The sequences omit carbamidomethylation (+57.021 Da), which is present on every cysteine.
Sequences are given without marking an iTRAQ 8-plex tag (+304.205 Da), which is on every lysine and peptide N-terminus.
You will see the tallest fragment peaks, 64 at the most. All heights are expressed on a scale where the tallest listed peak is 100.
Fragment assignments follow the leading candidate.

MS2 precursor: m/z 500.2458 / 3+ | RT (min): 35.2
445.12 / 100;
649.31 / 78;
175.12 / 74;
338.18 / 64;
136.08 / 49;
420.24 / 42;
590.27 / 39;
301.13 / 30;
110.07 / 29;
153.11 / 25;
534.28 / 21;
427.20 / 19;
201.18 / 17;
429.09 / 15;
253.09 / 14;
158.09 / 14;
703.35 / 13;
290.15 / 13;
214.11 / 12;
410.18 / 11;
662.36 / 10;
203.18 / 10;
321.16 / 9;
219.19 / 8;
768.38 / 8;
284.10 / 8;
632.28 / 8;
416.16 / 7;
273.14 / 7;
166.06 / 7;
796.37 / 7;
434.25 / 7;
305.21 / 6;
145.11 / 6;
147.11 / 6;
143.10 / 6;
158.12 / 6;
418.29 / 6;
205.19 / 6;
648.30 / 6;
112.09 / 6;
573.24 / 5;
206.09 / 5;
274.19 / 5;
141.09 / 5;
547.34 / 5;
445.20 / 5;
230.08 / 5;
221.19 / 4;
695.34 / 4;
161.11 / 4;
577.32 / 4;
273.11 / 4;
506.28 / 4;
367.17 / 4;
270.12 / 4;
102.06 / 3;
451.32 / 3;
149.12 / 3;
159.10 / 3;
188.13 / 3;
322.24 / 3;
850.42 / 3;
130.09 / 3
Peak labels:
175.12 → y1+
290.15 → y2+
427.20 → y3+
214.11 → y3++
590.27 → y4+
703.35 → y5+
850.42 → y6+
420.24 → b1+
534.28 → b2+
649.31 → b3+
796.37 → b4+
158.09 → y1-NH3+
273.11 → y2-NH3+
410.18 → y3-NH3+
573.24 → y4-NH3+
632.28 → b3-NH3+
506.28 → a2+
768.38 → a4+
230.08 → internal ND
253.09 → internal HD
273.14 → internal YH-CO
301.13 → internal YH
416.16 → internal YHD
110.07 → imm. H
112.09 → imm. R-NH3
136.08 → imm. Y
305.21 → intact tag
Likeliest peptide: DNDFIYHDR
Est. probability: 0.99
PTMs: only the fixed ones
Precursor error: +0.0 ppm
Cleavages seen: 8 of 8
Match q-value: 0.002

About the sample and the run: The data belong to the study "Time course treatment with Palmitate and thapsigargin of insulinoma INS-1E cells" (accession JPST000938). Sample from Rattus rattus. Sample details: material: INS-1E insulinoma cells; strain: INS-1E. Protease for the digest: trypsin. The mass spectrometer used was LTQ Orbitrap Velos, with HCD as the fragmentation method.